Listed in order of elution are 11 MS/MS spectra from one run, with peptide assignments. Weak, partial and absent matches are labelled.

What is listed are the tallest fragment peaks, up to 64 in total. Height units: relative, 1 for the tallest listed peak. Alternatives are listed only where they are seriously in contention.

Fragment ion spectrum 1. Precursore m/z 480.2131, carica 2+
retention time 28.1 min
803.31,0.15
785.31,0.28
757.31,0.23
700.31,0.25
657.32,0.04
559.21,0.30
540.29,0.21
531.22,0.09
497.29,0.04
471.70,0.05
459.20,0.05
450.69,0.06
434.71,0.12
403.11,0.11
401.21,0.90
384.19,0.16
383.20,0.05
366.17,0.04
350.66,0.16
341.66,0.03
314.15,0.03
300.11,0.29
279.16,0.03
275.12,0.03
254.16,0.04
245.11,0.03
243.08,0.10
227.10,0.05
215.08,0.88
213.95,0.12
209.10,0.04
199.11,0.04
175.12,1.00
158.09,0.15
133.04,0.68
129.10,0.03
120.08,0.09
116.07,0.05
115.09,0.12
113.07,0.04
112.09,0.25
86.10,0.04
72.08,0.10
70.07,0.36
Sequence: C(+39.99)VC(+57.02)RPER (weak)
Peak labels:
70.07 imm P
72.08 imm V
112.09 imm R-NH3
133.04 imm C(cam)
158.09 y1-NH3
175.12 y1
199.11 internal PE-CO
215.08 a2
227.10 internal PE
243.08 b2
254.16 internal RP
279.16 y4^2
350.66 y5-NH3^2
383.20 y3-H2O
384.19 y3-NH3
401.21 y3
403.11 b3
471.70 parent-NH3^2
531.22 a4
540.29 y4-NH3
559.21 b4
700.31 y5-NH3
757.31 a6
785.31 b6

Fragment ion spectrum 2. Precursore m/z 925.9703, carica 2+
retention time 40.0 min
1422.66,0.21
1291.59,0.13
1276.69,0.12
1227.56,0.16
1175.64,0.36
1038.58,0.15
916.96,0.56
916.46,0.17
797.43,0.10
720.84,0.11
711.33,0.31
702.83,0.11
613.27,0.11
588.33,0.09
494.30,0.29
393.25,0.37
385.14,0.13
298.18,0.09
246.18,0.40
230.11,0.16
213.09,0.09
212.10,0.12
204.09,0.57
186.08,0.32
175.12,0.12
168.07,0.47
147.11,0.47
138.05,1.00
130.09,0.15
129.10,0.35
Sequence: QESGATTHTTQTLTFVK at M+1 (strong)
Molecular formula: C79H128N22O29
Backbone bonds with an ion: 7 of 16
Source protein: Vitellogenin domain-containing protein (DPMN_085284, A0A9D3YGL5)
Position in protein: 261-277
Peak labels:
129.10 y1-H2O
130.09 y1-NH3
147.11 y1
230.11 a2
246.18 y2
385.14 b4-NH3
393.25 y3
494.30 y4
588.33 y10^2
916.46 parent-H2O^2
916.96 parent-NH3^2
1038.58 y9
1175.64 y10
1276.69 y11

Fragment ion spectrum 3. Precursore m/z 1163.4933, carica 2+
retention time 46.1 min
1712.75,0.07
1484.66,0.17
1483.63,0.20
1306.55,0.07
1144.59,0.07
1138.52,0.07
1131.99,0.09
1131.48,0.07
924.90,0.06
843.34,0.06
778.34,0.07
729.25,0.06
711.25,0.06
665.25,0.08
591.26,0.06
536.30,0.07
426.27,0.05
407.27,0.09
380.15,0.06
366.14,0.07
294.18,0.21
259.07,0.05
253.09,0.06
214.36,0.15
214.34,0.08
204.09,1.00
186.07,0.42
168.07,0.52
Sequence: EM(+15.99)EAHDLGC(+57.02)GAGGGTNSEEIFK at M+1 (strong)
Molecular formula: C94H145N27O38S2
Backbone bonds with an ion: 7 of 21
Peak labels:
259.07 b2-H2O
294.18 y2
407.27 y3
536.30 y4
665.25 b6-CH4SO
729.25 b6
924.90 y18^2
1138.52 y11
1483.63 y15

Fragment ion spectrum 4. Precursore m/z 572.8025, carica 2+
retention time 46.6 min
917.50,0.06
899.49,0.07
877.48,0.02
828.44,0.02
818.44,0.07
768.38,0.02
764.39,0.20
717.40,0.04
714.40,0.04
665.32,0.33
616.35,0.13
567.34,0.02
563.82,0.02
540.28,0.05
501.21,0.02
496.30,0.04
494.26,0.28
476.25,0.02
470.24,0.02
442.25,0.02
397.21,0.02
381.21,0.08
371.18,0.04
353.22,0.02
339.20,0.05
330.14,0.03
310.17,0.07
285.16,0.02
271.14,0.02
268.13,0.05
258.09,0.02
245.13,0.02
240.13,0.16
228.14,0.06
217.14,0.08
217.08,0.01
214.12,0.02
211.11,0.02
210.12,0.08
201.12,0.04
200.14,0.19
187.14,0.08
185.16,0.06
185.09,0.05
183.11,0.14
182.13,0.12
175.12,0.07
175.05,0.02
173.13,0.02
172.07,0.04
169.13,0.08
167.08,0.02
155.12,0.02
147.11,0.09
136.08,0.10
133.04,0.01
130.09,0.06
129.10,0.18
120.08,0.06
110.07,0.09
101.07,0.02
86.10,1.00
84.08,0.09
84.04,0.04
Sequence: N(-17.03)GIIVGNPSYK (weak)
Peak labels:
84.08 imm K-NH3
86.10 imm L/I
129.10 y1-H2O
130.09 y1-NH3
136.08 imm Y
147.11 y1
167.08 internal PS-H2O
172.07 internal GN
185.09 internal PS
240.13 a3
268.13 b3
271.14 internal VGN
310.17 y2
353.22 a4
381.21 b4
397.21 y3
476.25 y4-H2O
494.26 y4
665.32 y6
764.39 y7
877.48 y8

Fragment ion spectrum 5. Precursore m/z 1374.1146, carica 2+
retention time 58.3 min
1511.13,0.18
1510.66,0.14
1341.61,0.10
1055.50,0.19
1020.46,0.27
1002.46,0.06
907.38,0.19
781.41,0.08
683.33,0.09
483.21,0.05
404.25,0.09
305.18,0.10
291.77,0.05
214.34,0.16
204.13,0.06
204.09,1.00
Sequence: KFFNEAEESKDDDM(+15.99)YVVYDVTGK at M+2 (weak); alternatively KFFN(+0.98)EAEESKDDDM(+15.99)YVVYDVTGK at M+1 (very weak)
The 1 Da shift has two readings: isotope or deamidation.
Peak labels under the best match:
204.13 y2
305.18 y3
404.25 y4
781.41 y7

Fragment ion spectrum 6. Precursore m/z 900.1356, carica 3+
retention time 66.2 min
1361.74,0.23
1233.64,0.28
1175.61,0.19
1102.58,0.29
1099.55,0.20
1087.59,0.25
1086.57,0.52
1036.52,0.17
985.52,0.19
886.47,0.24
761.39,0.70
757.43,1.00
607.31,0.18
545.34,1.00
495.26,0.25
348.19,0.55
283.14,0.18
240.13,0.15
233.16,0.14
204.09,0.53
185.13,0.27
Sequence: IAYFIQAGNDKDKFTVEPDTGVIR at M+1 (strong)
Molecular formula: C122H189N31O38
Backbone bonds with an ion: 10 of 23
Peak labels:
185.13 b2
348.19 b3
495.26 b4
545.34 y5
757.43 y7
886.47 y8
985.52 y9
1036.52 y19-H2O^2
1086.57 y10
1175.61 y21^2
1233.64 y11
1361.74 y12

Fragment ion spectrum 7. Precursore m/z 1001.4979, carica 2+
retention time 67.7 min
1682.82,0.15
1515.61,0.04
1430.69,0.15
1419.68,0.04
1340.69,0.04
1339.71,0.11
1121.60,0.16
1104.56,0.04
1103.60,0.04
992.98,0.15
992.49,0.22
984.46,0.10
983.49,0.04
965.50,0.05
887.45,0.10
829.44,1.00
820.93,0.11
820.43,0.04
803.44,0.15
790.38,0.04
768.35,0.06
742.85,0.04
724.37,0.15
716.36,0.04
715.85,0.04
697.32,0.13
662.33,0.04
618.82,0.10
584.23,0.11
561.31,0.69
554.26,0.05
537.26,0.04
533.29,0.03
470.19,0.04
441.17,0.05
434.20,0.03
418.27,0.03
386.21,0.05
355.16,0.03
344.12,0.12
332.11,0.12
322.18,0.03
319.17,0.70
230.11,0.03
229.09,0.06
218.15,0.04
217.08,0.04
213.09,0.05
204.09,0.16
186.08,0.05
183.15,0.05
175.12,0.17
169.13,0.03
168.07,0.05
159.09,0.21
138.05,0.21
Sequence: NNDPIPNN(+0.98)GRFTILDSGR at M+1 (moderate)
Peak labels:
175.12 y1
213.09 internal DP
229.09 b2
319.17 y3
344.12 b3
434.20 y4
441.17 b4
554.26 b5
561.31 y10^2
618.82 y11^2
715.85 y13-NH3^2
716.36 y13-NH3^2 isotope
724.37 y13^2
820.43 y15-H2O^2
820.93 y15-NH3^2
829.44 y15^2
992.49 parent-NH3^2
1103.60 y10-H2O
1121.60 y10
1430.69 y13-NH3
1682.82 b15

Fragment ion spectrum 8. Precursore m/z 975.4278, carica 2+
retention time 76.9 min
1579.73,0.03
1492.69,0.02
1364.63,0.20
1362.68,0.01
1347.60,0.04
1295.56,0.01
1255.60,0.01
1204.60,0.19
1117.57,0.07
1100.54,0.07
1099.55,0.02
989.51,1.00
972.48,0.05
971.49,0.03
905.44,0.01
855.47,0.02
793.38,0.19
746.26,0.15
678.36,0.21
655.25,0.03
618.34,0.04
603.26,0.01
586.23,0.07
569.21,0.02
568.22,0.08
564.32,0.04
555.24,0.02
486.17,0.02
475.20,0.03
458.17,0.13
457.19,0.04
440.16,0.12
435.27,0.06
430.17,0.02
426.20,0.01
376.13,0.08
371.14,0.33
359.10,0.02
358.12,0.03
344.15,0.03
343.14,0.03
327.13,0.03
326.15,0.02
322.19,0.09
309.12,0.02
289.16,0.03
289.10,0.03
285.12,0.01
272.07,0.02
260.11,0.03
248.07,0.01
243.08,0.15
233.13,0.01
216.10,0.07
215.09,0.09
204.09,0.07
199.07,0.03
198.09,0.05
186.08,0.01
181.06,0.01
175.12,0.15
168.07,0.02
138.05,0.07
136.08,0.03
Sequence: C(+57.02)VQSQC(+57.02)SQPVDD(-18.01)ELFR (weak); alternatively C(+57.02)VQSQC(+57.02)SQPVD(-18.01)DELFR (weak)
These differ only in where the modification sits.
Peak labels under the best match:
175.12 y1
260.11 b2
322.19 y2
326.15 internal QSQ-H2O
344.15 internal QSQ
358.12 internal SQC(+57.02)-H2O
371.14 b3-NH3
376.13 internal SQC(+57.02)
435.27 y3
457.19 b4-H2O
458.17 b4-NH3
475.20 b4
564.32 y4
586.23 b5-NH3
603.26 b5
746.26 b6-NH3
972.48 y8
1100.54 y9
1347.60 y11

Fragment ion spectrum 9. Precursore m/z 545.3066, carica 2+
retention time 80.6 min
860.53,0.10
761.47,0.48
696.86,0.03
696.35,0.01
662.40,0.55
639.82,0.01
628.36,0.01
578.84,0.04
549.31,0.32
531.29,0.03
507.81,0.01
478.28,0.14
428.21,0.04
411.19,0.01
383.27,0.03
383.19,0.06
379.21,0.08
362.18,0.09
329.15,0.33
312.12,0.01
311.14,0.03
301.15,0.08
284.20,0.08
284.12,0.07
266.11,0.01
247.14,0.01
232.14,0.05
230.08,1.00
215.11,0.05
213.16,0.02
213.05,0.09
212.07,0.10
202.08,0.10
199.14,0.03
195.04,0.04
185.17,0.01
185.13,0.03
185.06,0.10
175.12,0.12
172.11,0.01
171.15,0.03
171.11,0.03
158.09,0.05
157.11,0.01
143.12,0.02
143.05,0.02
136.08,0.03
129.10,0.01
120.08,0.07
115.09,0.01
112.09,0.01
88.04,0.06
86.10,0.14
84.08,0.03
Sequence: DNVVLAVFGR (moderate)
Peak labels:
86.10 imm L/I
88.04 a1
112.09 imm R-NH3
120.08 imm F
143.12 internal AV-CO
157.11 y1-H2O
158.09 y1-NH3
171.11 internal AV
171.15 internal VV-CO
175.12 y1
185.13 internal LA
185.17 internal VL-CO
199.14 internal VV
202.08 a2
212.07 b2-H2O
213.05 b2-NH3
213.16 internal VL
215.11 y2-NH3
230.08 b2
232.14 y2
247.14 internal VF
284.20 internal VLA
301.15 a3
311.14 b3-H2O
312.12 b3-NH3
329.15 b3
362.18 y3-NH3
379.21 y3
383.27 internal VVLA
411.19 b4-NH3
428.21 b4
478.28 y4
549.31 y5
662.40 y6
761.47 y7
860.53 y8

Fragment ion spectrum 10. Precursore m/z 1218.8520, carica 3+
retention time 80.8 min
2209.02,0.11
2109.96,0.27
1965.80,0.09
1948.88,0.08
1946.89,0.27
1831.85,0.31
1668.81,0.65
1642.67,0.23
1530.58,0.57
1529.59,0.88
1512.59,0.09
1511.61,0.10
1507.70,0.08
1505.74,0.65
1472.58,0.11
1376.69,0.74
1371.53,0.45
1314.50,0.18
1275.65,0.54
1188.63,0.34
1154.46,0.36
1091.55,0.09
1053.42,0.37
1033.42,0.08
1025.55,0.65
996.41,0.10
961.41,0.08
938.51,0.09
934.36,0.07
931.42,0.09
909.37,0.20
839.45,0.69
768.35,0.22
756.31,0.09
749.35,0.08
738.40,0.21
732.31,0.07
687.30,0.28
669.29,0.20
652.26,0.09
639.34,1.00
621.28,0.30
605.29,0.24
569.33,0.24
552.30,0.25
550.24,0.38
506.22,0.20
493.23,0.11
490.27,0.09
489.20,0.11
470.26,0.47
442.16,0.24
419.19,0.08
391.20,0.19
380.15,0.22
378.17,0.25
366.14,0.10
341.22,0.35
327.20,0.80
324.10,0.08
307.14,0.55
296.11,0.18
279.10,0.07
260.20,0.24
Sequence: NILEVSC(+57.02)PM(+15.99)GC(+57.02)LQSVC(+57.02)FIGTGC(+57.02)TGSC(+57.02)QAGWC(+57.02)K at M+1 (strong); alternatively NILEVSC(+57.02)PM(+15.99)GC(+57.02)LQ(+0.98)SVC(+57.02)FIGTGC(+57.02)TGSC(+57.02)QAGWC(+57.02)K (very weak)
The 1 Da shift has two readings: isotope or deamidation.
Molecular formula: C149H237N43O50S7
Backbone bonds with an ion: 17 of 31
Source protein: Uncharacterized protein (DPMN_091825, A0A9D4L074)
Position in protein: 23-54
Peak labels under the best match:
307.14 y2
341.22 b3
470.26 b4
493.23 y3
550.24 y4
552.30 b5-NH3
569.33 b5
621.28 y5
639.34 b6-NH3
732.31 y6-NH3
749.35 y6
756.31 y14-H2O^2
909.37 y7
996.41 y8
1053.42 y9
1154.46 y10
1314.50 y11
1371.53 y12
1472.58 y13
1529.59 y14
1642.67 y15

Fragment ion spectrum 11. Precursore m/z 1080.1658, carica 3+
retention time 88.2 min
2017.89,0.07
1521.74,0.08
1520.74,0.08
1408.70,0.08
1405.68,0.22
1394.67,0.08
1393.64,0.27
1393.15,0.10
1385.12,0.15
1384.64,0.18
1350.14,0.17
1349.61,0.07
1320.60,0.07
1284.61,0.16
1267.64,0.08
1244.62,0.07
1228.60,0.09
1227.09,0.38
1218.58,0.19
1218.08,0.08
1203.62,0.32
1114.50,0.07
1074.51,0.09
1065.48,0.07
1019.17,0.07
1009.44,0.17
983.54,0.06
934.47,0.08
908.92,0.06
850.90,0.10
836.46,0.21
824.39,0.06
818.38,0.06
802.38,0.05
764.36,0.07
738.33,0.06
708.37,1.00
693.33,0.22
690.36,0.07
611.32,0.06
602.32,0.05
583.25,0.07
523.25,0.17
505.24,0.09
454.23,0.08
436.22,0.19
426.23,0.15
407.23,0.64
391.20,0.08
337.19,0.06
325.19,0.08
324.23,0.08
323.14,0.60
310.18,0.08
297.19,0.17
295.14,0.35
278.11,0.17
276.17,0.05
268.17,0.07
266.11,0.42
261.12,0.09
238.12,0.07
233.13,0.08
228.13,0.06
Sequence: EGPGLSMNPLLLTLEDDSDGYFKPGFPYK, carrying a calcium ion in place of two protons (+37.947 Da) at an undetermined site (weak)
Peak labels:
233.13 internal PY-CO
261.12 internal PY
266.11 b3-H2O
268.17 internal PGL
276.17 internal FK
310.18 y2
323.14 b4-H2O
324.23 internal PLL
325.19 internal NPL
407.23 y3
426.23 a5
436.22 b5-H2O
454.23 b5
523.25 b6-H2O
602.32 y10^2
611.32 y5
708.37 y6
818.38 y14^2
836.46 y7
983.54 y8
1065.48 y18^2
1074.51 parent-NH3^3
1203.62 y10
1218.08 y21-H2O^2
1218.58 y21-NH3^2
1227.09 y21^2
1349.61 y23^2
1384.64 y24-NH3^2
1393.15 y24^2
1405.68 y12
2017.89 b19-H2O

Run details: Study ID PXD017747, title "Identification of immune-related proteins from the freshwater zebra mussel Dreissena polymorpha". The sample was obtained from Dreissena polymorpha. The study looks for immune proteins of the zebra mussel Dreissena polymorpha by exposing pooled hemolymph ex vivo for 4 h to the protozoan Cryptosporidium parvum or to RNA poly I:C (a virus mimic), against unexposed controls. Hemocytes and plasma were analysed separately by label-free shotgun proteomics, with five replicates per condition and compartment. The peptides result from digestion with trypsin. Instrument | Q Exactive HF.